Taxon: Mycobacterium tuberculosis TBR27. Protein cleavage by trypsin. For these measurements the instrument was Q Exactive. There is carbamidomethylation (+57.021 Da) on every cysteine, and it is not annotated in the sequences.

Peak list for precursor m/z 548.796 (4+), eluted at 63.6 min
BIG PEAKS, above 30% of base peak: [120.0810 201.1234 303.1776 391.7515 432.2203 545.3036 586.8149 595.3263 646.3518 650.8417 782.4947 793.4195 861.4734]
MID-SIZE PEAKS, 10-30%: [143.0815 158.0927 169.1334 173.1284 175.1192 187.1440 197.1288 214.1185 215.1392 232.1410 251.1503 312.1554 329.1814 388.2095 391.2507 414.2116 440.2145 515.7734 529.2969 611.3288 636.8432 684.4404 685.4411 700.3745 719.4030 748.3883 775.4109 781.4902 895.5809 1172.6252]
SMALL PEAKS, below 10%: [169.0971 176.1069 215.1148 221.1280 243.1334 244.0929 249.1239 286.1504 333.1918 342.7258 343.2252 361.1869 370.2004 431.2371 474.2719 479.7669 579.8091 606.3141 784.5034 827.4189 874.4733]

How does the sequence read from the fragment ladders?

Given a precursor m/z of 548.796 and a charge of 4+, the neutral mass equals 2191.155 Da.

Take water plus a proton (19.018) as the start and read the y series from the C-terminus:
y1 175.1192: +156.1014 = R
y2 232.1410: +57.0218 = G
y3 303.1776: +71.0366 = A
y4 432.2203: +129.0427 = E
y5 545.3036: +113.0833 = L/I
y6 646.3518: +101.0482 = T
y7 793.4195: +147.0677 = F
From the final y ion to the full peptide (MH+): 1398.74 = a gap, left open

The b-ion series, read from the N-terminus, with a start of 1.007 (one proton):
b2 143.0815: +142.0742 = tentatively A + A
b3 214.1185: +71.0370 = A
b4 361.1869: +147.0684 = F
b5 474.2719: +113.0850 = L/I
b6 611.3288: +137.0569 = H
b7 748.3883: +137.0595 = H
b8 861.4734: +113.0851 = L/I
b ion 1172.6252: +311.1518 = a gap, left open

Across the two ladders, b 1172.6252 to the complement of y 793.4195: 227.12 = a gap that fits A + R, or L/I + N, or Q + V (order open)

Putting the steps together: [142.0742 Da]AFLHHL[311.1518 Da][227.12 Da]FTLEAGR. This is not a full sequence. Any L could be I.

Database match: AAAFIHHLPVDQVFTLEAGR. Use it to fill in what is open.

- AA: calculated 142.074, observed 142.0742
- PVD: calculated 311.148, observed 311.1518
- QV: calculated 227.127, observed 227.12
The peptide's calculated mass is 2191.154 Da.

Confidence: 0.99
Assigned peaks:
y1: 175.1192
y2: 232.1410
y3: 303.1776
y4: 432.2203
y5: 545.3036
y6: 646.3518
y7: 793.4195
b2: 143.0815
b3: 214.1185
b4: 361.1869
b5: 474.2719
b6: 611.3288
b7: 748.3883
b8: 861.4734
b8++: 431.2371
b9++: 479.7669
b10++: 529.2969
b11: 1172.6252
b11++: 586.8149
b12++: 650.8417
b13++: 700.3745
y1-NH3: 158.0927
y2-NH3: 215.1148
y3-NH3: 286.1504
y4-H2O: 414.2116
y7-H2O: 775.4109
y7-H2O++: 388.2095
y8-H2O: 874.4733
a4: 333.1918
internal PV-CO: 169.1334
internal TL-CO: 187.1440
internal PV: 197.1288
internal TL: 215.1392
internal FT-CO: 221.1280
internal LE: 243.1334
internal DQ: 244.0929
internal FT: 249.1239
internal IH: 251.1503
internal PVD: 312.1554
internal PVDQ: 440.2145
immonium F: 120.0810